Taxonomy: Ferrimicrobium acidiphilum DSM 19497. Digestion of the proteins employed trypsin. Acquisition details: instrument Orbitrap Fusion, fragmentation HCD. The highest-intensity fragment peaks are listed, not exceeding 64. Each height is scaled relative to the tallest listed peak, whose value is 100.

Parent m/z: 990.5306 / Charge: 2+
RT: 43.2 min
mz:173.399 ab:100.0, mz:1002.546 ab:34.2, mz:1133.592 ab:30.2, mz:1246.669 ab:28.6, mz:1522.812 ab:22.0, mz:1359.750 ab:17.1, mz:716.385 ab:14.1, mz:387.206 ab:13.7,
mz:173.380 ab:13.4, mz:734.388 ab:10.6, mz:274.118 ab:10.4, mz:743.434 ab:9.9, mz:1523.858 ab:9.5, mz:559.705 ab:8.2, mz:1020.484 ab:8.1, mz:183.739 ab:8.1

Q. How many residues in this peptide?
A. 17 amino acid residues.

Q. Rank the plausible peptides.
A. SWLAYLLMGTTPKEELK - 99%

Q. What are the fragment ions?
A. 1002.546 is y9; 1133.592 is y10; 1246.669 is y11; 1522.812 is y13; 1359.750 is y12; 716.385 is b6-H2O; 387.206 is b3; 734.388 is b6; 274.118 is b2; 743.434 is y6